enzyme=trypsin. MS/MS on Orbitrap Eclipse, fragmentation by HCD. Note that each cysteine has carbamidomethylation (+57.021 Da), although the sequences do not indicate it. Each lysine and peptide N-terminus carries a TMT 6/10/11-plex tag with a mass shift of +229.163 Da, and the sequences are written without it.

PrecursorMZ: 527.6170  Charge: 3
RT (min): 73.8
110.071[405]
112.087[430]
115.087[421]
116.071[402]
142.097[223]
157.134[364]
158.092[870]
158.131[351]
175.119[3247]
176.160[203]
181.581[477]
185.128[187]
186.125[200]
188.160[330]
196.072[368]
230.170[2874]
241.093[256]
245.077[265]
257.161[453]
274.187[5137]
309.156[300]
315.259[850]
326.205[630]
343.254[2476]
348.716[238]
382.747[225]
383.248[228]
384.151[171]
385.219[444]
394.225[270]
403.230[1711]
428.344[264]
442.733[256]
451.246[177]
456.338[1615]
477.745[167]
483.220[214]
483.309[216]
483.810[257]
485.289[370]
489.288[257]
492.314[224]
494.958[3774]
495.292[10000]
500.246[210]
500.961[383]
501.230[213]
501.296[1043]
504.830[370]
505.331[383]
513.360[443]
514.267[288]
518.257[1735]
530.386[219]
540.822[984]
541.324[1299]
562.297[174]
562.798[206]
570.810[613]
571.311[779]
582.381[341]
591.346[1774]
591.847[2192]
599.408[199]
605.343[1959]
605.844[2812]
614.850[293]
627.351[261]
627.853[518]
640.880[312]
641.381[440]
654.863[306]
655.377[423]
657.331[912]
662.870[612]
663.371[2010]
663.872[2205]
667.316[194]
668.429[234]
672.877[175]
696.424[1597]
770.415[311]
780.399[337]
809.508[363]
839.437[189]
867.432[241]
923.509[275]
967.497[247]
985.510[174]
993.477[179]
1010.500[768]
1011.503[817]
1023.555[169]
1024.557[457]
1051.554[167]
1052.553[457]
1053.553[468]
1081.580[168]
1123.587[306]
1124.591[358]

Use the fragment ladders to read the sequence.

Precursor m/z 527.6170, charge 3+, neutral mass 1579.829 Da.

y ladder (C-terminus first), start = water + proton (19.018):
y1 175.119: +156.101 = R
y2 274.187: +99.068 = V
y3 403.230: +129.043 = E
y4 518.257: +115.027 = D
Mass difference, last y ion to MH+: 1062.58 = a gap, not read here

Beginning at a proton (1.007), read the b ions from the N-terminus:
b1 343.254: +342.247 = L/I with the terminal +229.16
b2 456.338: +113.084 = L/I
b3 513.360: +57.022 = G

From b 513.360, y 518.257 and the neutral mass: 550.23 = a gap, not read here

Putting the steps together: LLG{550.23}DEVR. This is not a full sequence. L = Leu or Ile.

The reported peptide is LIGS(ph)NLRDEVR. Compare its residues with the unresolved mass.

- S(ph)NLR: calculated 550.226, observed 550.23
The peptide's calculated mass is 1579.829 Da.

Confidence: 99%
Marked peaks:
* 175.119 = y1
* 274.187 = y2
* 403.230 = y3
* 518.257 = y4
* 394.225 = y6++
* 451.246 = y7++
* 343.254 = b1
* 456.338 = b2
* 513.360 = b3
* 158.092 = y1-NH3
* 257.161 = y2-NH3
* 385.219 = y3-H2O
* 500.246 = y4-H2O
* 501.230 = y4-NH3
* 657.331 = y5-NH3
* 770.415 = y6-NH3
* 442.733 = y7-NH3++
* 514.267 = y9-H3PO4++
* 570.810 = y10-H3PO4++
* 582.381 = b4-H3PO4
* 696.424 = b5-H3PO4
* 809.508 = b6-H3PO4
* 483.309 = b7-H3PO4++
* 540.822 = b8-H3PO4++
* 605.343 = b9-H3PO4++
* 315.259 = a1
* 428.344 = a2
* 494.958 = parent-H3PO4+++
* 245.077 = internal DE
* 112.087 = immonium R-NH3
* 230.170 = whole tag
* 483.810 = b7-H3PO4++ isotope
* 541.324 = b8-H3PO4++ isotope
* 571.311 = y10-H3PO4++ isotope
* 605.844 = b9-H3PO4++ isotope